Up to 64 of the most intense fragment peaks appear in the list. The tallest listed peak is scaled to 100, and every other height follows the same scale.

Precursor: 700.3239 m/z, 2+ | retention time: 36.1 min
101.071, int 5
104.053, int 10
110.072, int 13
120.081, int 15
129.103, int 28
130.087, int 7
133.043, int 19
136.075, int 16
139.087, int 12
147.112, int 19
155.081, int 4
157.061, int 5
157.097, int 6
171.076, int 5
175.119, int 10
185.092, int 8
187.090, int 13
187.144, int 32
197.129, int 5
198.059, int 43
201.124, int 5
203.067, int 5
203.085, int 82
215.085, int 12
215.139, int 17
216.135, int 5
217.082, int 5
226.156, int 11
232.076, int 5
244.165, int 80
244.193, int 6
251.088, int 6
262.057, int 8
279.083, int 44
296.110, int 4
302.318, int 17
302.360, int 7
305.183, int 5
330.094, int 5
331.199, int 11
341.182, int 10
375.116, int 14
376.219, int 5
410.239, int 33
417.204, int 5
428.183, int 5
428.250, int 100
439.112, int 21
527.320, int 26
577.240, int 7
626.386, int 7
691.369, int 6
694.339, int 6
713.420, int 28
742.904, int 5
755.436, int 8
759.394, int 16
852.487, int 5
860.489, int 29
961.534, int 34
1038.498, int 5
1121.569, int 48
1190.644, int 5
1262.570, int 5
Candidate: MM[+15.9949]C[+57.0215]TFSVVPSPK
Confidence: moderate
Other possibilities: M[+15.9949]MC[+57.0215]TFSVVPSPK (very low)
Precursor neutral mass: 1398.633 Da
Peak annotations for the leading candidate: imm(M) at 104.053; imm(F) at 120.081; y1-H2O+ at 129.103; y1-NH3+ at 130.087; imm(C(cam)) at 133.043; y1+ at 147.112; PS-CO internal at 157.097; PS internal at 185.092; VP internal at 197.129; b2-CH4SO+ at 215.085; y2-H2O+ at 226.156; y2+ at 244.165; a2+ at 251.088; b2+ at 279.083; y6-NH3++ at 305.183; y3+ at 331.199; b3-CH4SO+ at 375.116; y4-H2O+ at 410.239; y4+ at 428.250; b3+ at 439.112; y5+ at 527.320; y6+ at 626.386; y7+ at 713.420; y8+ at 860.489; y9+ at 961.534; y10+ at 1121.569

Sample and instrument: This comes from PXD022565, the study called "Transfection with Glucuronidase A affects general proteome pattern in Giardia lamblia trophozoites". In terms of species, the sample is from Giardia duodenalis assemblage B. Recorded for this sample: strain: WBC6; material: trophozoites; genotype: wild type (untransfected); medium: modified TYI-S-33. The protease used was trypsin. Fragmentation by HCD; spectra measured on Q Exactive HF.